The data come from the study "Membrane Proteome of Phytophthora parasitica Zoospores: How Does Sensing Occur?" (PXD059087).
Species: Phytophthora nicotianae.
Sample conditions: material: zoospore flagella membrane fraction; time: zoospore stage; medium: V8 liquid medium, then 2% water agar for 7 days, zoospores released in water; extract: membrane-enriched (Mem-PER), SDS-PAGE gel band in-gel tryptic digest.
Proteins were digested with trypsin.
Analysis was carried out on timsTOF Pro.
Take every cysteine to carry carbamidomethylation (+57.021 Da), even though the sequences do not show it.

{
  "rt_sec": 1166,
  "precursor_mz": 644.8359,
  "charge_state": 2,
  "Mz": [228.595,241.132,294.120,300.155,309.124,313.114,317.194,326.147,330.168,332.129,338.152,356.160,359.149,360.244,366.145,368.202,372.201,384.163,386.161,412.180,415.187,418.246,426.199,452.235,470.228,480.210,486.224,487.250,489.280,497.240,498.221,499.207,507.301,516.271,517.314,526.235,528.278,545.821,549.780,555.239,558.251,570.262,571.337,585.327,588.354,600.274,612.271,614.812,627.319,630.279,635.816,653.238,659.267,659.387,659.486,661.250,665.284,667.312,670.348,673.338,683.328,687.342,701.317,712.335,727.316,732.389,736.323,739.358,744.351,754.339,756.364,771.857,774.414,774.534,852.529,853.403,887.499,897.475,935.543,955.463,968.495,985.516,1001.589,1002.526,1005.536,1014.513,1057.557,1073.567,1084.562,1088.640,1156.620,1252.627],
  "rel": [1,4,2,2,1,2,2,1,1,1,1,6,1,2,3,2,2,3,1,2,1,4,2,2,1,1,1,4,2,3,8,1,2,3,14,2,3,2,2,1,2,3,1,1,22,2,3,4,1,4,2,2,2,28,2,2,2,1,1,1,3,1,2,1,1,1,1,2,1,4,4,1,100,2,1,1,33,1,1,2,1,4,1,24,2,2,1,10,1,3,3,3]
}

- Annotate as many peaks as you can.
  y3+ +AAR 317.194 | y4+ +T 418.246 | y5+ +V 517.314 | y6+ +A 588.354 | y7+ +A 659.387 | y8+ +D 774.414 | y9+ +I 887.499 | y10+ +D 1002.526 | y11+ +A 1073.567 | b7+ 630.279 | b8+ +A 701.317 | y10-NH3+ 985.516 | y11-H2O++ 528.278 | y12-H2O+ 1156.620 | b6-H2O+ 497.240 | b7-H2O+ 612.271 | b9-H2O+ 754.339 | b10-H2O+ 853.403 | p-H2O++ 635.816 | internal ADI 300.155 | internal ADID 415.187

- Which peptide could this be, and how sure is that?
  1) GGTADIDAAVTAAR, almost certain, 99%

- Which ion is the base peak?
  Identity of m/z 774.414: y8+ - the last 8 residues (DAAVTAAR), charge 1+.

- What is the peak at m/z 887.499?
  mz=887.499; ion=y9+; description=the last 9 residues (IDAAVTAAR), charge 1+

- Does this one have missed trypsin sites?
  None present.